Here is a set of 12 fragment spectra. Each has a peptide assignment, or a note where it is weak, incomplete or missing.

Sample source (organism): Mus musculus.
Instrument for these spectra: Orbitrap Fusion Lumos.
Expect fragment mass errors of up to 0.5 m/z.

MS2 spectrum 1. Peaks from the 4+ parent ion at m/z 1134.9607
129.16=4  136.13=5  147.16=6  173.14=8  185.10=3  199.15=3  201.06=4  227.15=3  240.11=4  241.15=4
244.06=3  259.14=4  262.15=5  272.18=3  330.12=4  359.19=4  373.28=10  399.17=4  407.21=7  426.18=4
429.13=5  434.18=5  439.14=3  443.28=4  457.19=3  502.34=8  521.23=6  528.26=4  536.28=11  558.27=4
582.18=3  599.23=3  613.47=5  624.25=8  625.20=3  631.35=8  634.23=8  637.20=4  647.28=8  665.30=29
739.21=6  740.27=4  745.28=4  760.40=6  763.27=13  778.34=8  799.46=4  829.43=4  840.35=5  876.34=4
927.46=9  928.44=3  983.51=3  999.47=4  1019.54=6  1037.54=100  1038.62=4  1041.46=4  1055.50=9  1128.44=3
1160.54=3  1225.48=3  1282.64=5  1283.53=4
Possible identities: unassigned

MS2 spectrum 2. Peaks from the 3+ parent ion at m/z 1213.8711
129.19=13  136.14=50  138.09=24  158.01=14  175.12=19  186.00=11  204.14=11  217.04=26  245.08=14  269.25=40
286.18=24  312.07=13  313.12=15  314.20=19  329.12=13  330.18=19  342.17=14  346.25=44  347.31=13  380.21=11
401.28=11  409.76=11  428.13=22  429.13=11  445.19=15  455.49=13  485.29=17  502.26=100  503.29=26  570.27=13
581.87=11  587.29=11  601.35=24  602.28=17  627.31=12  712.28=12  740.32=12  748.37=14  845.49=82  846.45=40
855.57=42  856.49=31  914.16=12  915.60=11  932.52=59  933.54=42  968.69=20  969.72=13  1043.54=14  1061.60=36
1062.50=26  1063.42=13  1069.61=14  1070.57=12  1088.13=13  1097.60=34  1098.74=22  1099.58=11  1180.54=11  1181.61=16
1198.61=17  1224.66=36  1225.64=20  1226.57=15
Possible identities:
#1 ERPPFIDLETFNAGS[+79.9663]DAGSDSEYESPFVGVGNR - long shot, 30%
#2 ERPPFIDLETFNAGSDAGSDS[+79.9663]EYESPFVGVGNR - long shot, 30%
#3 ERPPFIDLETFNAGSDAGS[+79.9663]DSEYESPFVGVGNR - long shot, 30%
The doubt is over which residue is modified.
Matched peaks for the first candidate: 136.14 (imm. Y) | 175.12 (y1+) | 286.18 (b2+) | 314.20 (b5++) | 346.25 (y3+) | 445.19 (y4+) | 502.26 (y5+) | 503.29 (y5+ iso1) | 601.35 (y6+) | 627.31 (b5+) | 740.32 (b6+) | 748.37 (y7+) | 845.49 (y8+) | 846.45 (y8+ iso1) | 855.57 (b7+) | 932.52 (y9+) | 933.54 (y9+ iso1) | 968.69 (b8+) | 969.72 (b8+ iso1) | 1061.60 (y10+) | 1062.50 (y10+ iso1) | 1069.61 (a9+) | 1097.60 (b9+) | 1098.74 (b9+ iso1) | 1198.61 (b10+) | 1224.66 (y11+) | 1225.64 (y11+ iso1)

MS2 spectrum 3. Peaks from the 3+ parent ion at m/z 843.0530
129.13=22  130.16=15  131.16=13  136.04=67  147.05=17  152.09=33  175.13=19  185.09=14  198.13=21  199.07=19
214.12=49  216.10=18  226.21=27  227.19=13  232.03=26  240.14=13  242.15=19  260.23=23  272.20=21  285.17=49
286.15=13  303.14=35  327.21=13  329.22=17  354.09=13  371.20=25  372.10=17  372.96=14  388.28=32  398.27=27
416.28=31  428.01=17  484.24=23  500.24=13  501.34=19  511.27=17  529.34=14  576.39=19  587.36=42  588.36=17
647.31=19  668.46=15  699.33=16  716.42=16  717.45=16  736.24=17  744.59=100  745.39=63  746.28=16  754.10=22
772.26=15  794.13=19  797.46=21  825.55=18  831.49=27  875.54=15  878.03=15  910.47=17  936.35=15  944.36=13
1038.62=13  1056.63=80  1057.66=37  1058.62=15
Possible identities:
#1 SGSALLQS[+79.9663]QSSTEDPKDEPTELK - long shot, 35%
#2 SGSALLQSQSS[+79.9663]TEDPKDEPTELK - long shot, 20%
#3 SGSALLQSQSST[+79.9663]EDPKDEPTELK - long shot, 20%
#4 SGSALLQSQS[+79.9663]STEDPKDEPTELK - long shot, 20%
The doubt is over which residue is modified.
Matched peaks for the first candidate: 129.13 (y1-H2O+) | 147.05 (y1+) | 152.09 (b4++) | 214.12 (b3-H2O+) | 232.03 (b3+) | 260.23 (y2+) | 285.17 (b4-H2O+) | 303.14 (b4+) | 388.28 (a5+) | 398.27 (b5-H2O+) | 416.28 (b5+) | 501.34 (a6+) | 511.27 (b6-H2O+) | 529.34 (b6+) | 587.36 (y5+) | 588.36 (y5+ iso1) | 716.42 (y6+) | 744.59 (y13++) | 831.49 (y7+) | 1038.62 (y9-H2O+) | 1056.63 (y9+) | 1057.66 (y9+ iso1)

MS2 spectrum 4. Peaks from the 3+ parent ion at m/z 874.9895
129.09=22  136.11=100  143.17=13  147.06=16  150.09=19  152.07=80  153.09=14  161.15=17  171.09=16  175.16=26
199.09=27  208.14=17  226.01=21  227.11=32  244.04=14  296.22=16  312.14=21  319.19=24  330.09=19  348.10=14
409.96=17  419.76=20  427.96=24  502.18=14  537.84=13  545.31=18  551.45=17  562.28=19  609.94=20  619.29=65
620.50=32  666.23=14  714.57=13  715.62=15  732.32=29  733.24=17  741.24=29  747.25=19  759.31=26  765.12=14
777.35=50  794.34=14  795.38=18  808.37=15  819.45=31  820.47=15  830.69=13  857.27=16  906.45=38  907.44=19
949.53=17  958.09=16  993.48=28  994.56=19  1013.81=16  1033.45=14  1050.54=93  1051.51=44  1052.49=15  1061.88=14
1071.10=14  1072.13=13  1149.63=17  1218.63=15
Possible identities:
#1 ST[+79.9663]PES[+79.9663]GES[+79.9663]DKESVGSSSLGNEGSR - long shot, 30%
#2 ST[+79.9663]PESGES[+79.9663]DKES[+79.9663]VGSSSLGNEGSR - long shot, 10%
#3 S[+79.9663]TPES[+79.9663]GES[+79.9663]DKESVGSSSLGNEGSR - long shot, 10%
#4 ST[+79.9663]PES[+79.9663]GESDKES[+79.9663]VGSSSLGNEGSR - long shot, 10%
#5 another sequence or form - toss-up, 40%
The doubt is over which residue is modified.
Matched peaks for the first candidate: 171.09 (b2-H3PO4+) | 175.16 (y1+) | 319.19 (y3+) | 348.10 (b3-H2O+) | 562.28 (y5+) | 609.94 (y13-H2O++) | 619.29 (y6+) | 732.32 (y7+) | 733.24 (y7+ iso1) | 819.45 (y8+) | 820.47 (y8+ iso1) | 906.45 (y9+) | 907.44 (y9+ iso1) | 993.48 (y10+) | 994.56 (y10+ iso1) | 1033.45 (y11-NH3+) | 1050.54 (y11+) | 1051.51 (y11+ iso1) | 1149.63 (y12+) | 1218.63 (y13-H2O+)

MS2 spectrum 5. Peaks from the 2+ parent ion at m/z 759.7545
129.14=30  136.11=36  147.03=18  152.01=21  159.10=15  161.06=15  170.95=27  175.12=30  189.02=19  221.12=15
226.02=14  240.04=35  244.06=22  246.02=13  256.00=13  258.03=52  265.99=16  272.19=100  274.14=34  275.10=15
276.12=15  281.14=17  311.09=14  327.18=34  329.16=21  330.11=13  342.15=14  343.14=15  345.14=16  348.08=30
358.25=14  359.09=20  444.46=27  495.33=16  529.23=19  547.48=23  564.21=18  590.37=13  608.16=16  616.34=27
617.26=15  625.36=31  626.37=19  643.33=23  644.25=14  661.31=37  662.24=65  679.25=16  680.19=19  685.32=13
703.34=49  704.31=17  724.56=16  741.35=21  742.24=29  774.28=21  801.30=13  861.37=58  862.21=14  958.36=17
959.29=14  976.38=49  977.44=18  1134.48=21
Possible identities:
#1 STSADSAS[+79.9663]SSDTS[+79.9663]R - toss-up, 40%
#2 STSADSASS[+79.9663]SDTS[+79.9663]R - long shot, 20%
#3 STSADS[+79.9663]ASSSDTS[+79.9663]R - long shot, 15%
#4 STSADSASSS[+79.9663]DTS[+79.9663]R - long shot, 5%
#5 another sequence or form - long shot, 20%
The doubt is over which residue is modified.
Matched peaks for the first candidate: 161.06 (a2+) | 170.95 (b2-H2O+) | 175.12 (y1+) | 189.02 (b2+) | 244.06 (y2-H3PO4+) | 258.03 (b3-H2O+) | 329.16 (b4-H2O+) | 342.15 (y2+) | 345.14 (y3-H3PO4+) | 529.23 (y9++) | 801.30 (y7-H3PO4+)

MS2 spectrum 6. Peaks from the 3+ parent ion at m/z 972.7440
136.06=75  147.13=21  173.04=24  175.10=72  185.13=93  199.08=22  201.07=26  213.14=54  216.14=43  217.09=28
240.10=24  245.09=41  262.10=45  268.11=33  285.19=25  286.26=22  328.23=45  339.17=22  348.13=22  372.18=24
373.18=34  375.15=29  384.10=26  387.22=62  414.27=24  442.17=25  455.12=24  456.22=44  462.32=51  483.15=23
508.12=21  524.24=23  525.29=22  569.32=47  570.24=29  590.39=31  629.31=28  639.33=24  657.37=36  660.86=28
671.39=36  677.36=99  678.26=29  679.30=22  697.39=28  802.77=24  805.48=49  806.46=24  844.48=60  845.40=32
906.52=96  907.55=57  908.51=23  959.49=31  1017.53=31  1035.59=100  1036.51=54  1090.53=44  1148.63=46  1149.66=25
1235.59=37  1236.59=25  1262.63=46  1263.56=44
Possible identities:
#1 SQS[+79.9663]SEGVSSLSSS[+79.9663]PSNSLETQSQSLSR - long shot, 15%
#2 SQSSEGVSS[+79.9663]LSSS[+79.9663]PSNSLETQSQSLSR - long shot, 15%
#3 SQSS[+79.9663]EGVSSLSSS[+79.9663]PSNSLETQSQSLSR - long shot, 10%
#4 SQSSEGVSSLS[+79.9663]SS[+79.9663]PSNSLETQSQSLSR - long shot, 10%
#5 another sequence or form - toss-up, 50%
The doubt is over which residue is modified.
Matched peaks for the first candidate: 175.10 (y1+) | 199.08 (b2-NH3+) | 216.14 (b2+) | 262.10 (y2+) | 285.19 (b3-H3PO4+) | 339.17 (y6++) | 372.18 (b4-H3PO4+) | 375.15 (y3+) | 442.17 (a4+) | 462.32 (y4+) | 590.39 (y5+) | 657.37 (b7-H3PO4+) | 677.36 (y6+) | 678.26 (y6+ iso1) | 805.48 (y7+) | 806.46 (y7+ iso1) | 906.52 (y8+) | 907.55 (y8+ iso1) | 1035.59 (y9+) | 1036.51 (y9+ iso1) | 1148.63 (y10+) | 1149.66 (y10+ iso1) | 1235.59 (y11+) | 1236.59 (y11+ iso1) | 1262.63 (b24-H2O++)

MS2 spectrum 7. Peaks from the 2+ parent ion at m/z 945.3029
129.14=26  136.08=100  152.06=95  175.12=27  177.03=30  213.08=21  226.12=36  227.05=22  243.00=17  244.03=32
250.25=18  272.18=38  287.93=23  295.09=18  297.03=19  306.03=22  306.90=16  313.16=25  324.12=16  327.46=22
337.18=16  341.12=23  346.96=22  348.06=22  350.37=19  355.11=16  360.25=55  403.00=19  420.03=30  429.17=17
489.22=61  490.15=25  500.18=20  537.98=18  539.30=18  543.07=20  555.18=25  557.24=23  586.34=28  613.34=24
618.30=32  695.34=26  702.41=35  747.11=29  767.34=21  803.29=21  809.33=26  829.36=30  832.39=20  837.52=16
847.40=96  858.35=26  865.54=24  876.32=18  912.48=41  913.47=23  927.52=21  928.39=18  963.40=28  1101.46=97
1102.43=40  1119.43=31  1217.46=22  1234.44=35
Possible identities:
#1 SSS[+79.9663]SEDS[+79.9663]SSEEEEGQR - long shot, 20%
#2 SSS[+79.9663]SEDSS[+79.9663]SEEEEGQR - long shot, 15%
#3 SSSS[+79.9663]EDS[+79.9663]SSEEEEGQR - long shot, 15%
#4 SSSS[+79.9663]EDSS[+79.9663]SEEEEGQR - long shot, 10%
#5 another sequence or form - toss-up, 40%
The doubt is over which residue is modified.
Matched peaks for the first candidate: 175.12 (b2+ or y1+) | 244.03 (b3-H3PO4+) | 324.12 (b3-H2O+) | 360.25 (y3+) | 429.17 (b4+) | 489.22 (y4+) | 490.15 (y4+ iso1) | 618.30 (y5+) | 829.36 (b8-H3PO4+) | 858.35 (y7-H2O+ or y14++) | 876.32 (y7+) | 963.40 (y8+) | 1119.43 (y10-H3PO4+) | 1217.46 (y10+) | 1234.44 (y11-H3PO4+)

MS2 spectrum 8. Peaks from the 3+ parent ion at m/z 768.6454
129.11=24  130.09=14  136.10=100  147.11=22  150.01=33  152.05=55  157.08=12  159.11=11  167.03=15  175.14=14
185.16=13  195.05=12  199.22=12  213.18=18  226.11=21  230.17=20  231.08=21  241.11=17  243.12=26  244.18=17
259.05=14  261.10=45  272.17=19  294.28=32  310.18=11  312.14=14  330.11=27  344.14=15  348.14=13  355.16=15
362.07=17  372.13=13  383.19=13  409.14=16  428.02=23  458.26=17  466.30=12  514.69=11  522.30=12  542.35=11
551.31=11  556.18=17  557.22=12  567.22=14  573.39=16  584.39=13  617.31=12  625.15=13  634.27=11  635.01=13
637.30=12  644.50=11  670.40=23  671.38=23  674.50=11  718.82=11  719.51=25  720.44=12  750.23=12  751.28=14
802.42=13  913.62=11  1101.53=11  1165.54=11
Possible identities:
#1 EENQTGPTTT[+79.9663]PSDTQDLDM[+15.9949]K - toss-up, 55%
#2 EENQTGPT[+79.9663]TTPSDTQDLDM[+15.9949]K - long shot, 15%
#3 EENQTGPTT[+79.9663]TPSDTQDLDM[+15.9949]K - long shot, 10%
#4 EENQT[+79.9663]GPTTTPSDTQDLDM[+15.9949]K - long shot, 10%
The doubt is over which residue is modified.
Matched peaks for the first candidate: 129.11 (y1-H2O+) | 147.11 (y1+) | 231.08 (a2+) | 241.11 (b2-H2O+) | 259.05 (b2+) | 294.28 (y2+) | 355.16 (b3-H2O+) | 383.19 (y6++) | 409.14 (y3+) | 522.30 (y4+) | 637.30 (y5+) | 1165.54 (y10+)

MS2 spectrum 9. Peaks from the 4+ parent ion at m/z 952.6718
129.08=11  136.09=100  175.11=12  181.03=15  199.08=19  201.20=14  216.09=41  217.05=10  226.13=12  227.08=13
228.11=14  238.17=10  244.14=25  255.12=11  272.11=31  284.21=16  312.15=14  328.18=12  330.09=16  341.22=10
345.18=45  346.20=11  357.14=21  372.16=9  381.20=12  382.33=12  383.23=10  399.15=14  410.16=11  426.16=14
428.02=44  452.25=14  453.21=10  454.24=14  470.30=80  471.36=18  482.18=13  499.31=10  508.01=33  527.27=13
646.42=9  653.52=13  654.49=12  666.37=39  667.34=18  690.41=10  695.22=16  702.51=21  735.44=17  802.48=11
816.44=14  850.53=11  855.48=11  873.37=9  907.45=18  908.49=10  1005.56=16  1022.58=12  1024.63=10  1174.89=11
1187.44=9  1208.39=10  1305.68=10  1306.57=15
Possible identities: none found

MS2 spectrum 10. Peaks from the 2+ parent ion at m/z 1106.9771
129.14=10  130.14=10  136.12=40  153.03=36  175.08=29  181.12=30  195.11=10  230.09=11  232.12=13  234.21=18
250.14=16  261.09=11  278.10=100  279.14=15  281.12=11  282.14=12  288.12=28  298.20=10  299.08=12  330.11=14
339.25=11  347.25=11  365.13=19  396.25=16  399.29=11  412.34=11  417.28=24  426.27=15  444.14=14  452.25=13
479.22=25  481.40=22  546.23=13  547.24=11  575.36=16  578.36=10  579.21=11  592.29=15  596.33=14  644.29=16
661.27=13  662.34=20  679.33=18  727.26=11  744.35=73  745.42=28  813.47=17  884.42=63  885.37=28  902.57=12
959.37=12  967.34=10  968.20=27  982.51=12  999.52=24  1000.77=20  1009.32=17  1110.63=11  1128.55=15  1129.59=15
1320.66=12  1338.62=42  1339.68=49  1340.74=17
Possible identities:
#1 T[+79.9663]PPSNLSPIEDAS[+79.9663]PTEELR - likely, 75%
#2 TPPSNLS[+79.9663]PIEDAS[+79.9663]PTEELR - long shot, 20%
The doubt is over which residue is modified.
Matched peaks for the first candidate: 175.08 (y1+) | 181.12 (b2-H3PO4+) | 261.09 (b2-H2O+) | 278.10 (b3-H3PO4+) | 288.12 (y2+) | 365.13 (b4-H3PO4+) | 417.28 (y3+) | 479.22 (b5-H3PO4+) | 546.23 (y4+) | 592.29 (b6-H3PO4+) | 662.34 (a6+) | 679.33 (b7-H3PO4+) | 744.35 (y6+) | 745.42 (y6+ iso1) | 813.47 (y7-H3PO4+) | 884.42 (y8-H3PO4+) | 885.37 (y8-H3PO4+ iso1) | 968.20 (y17++) | 982.51 (y8+) | 999.52 (y9-H3PO4+) | 1128.55 (y10-H3PO4+) | 1338.62 (y12-H3PO4+) | 1339.68 (y11+) | 1340.74 (y11+ iso1)

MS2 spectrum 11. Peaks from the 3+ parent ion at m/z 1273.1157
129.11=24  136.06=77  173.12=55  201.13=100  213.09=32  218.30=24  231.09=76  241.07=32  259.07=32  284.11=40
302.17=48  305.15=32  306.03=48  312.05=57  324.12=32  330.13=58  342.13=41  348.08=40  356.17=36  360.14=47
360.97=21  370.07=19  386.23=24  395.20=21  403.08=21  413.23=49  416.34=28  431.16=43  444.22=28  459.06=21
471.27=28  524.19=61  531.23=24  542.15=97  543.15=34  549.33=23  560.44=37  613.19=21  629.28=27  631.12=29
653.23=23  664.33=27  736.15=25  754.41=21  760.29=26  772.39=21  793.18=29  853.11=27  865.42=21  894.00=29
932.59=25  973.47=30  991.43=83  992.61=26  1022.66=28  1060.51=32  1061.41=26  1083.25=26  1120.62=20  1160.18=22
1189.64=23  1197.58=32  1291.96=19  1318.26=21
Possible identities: unidentified

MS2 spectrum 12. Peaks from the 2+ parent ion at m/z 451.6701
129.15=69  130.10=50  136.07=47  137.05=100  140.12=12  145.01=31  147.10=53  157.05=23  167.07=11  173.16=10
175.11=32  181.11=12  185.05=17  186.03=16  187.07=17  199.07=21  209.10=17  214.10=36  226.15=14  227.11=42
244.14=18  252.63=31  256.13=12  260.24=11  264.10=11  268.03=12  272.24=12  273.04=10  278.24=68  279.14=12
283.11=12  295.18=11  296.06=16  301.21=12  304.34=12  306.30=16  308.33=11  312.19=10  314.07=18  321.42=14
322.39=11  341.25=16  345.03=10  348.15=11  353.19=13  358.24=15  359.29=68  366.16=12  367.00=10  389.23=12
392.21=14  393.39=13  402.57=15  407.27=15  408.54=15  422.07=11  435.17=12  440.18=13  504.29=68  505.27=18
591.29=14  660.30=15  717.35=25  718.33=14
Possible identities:
#1 SGS[+79.9663]SPEMK - likely, 80%
#2 S[+79.9663]GSSPEMK - long shot, 15%
The doubt is over which residue is modified.
Matched peaks for the first candidate: 129.15 (y1-H2O+) | 145.01 (b2+) | 147.10 (y1+) | 214.10 (b3-H3PO4+) | 252.63 (y4++) | 260.24 (y2-H2O+) | 278.24 (y2+) | 301.21 (b4-H3PO4+) | 312.19 (b3+) | 359.29 (y7-H3PO4++) | 389.23 (y3-H2O+) | 407.27 (y3+) | 504.29 (y4+) | 505.27 (y4+ iso1) | 591.29 (y5+) | 660.30 (y6-H3PO4+) | 717.35 (y7-H3PO4+) | 718.33 (y7-H3PO4+ iso1)